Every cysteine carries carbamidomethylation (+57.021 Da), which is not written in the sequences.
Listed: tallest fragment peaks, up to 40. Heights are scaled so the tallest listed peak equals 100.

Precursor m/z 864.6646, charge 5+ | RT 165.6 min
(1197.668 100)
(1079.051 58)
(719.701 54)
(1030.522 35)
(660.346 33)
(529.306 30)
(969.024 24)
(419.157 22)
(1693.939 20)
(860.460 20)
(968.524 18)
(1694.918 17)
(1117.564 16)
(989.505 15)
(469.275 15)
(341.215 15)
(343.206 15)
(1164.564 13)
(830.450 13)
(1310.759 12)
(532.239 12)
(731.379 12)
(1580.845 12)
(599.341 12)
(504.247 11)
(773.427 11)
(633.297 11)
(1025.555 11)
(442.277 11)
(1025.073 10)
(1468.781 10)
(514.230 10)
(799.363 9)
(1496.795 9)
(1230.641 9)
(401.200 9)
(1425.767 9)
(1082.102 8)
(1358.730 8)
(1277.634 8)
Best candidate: LVQQPQNASTFIN[Deamidated]RPALGILPPENFVDKLQESLMSVAPR, probability 50% / LVQQPQN[Deamidated]ASTFINRPALGILPPENFVDKLQESLMSVAPR, probability 15% / LVQQPQ[Deamidated]NASTFINRPALGILPPENFVDKLQESLMSVAPR, probability 5% / LVQQPQNASTFINRPALGILPPENFVDKLQESLMSVAPR as its M+1 isotope, probability 5%
Observed mass: 4318.287 Da
Annotated peaks for the leading candidate:
343.206	y3
442.277	y4
529.306	y5
660.346	y6
773.427	y7
860.460	y8
989.505	y9
1117.564	y10
1230.641	y11
1358.730	y12
1030.522	y18^2
1079.051	y19^2
719.701	y19^3
1496.795	y27^2
341.215	b3
469.275	b4
969.024	b18^2
1025.555	b19^2
1082.102	b20^2

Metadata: The sample analysed here came from Mus musculus. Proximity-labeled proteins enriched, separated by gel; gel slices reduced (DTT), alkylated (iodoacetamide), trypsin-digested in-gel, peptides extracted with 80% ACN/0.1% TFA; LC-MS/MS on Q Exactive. Sample conditions: treatment: proximity labeling with Lamp1 bait. Protein cleavage by trypsin. Spectra were acquired by HCD fragmentation; the instrument was Q Exactive.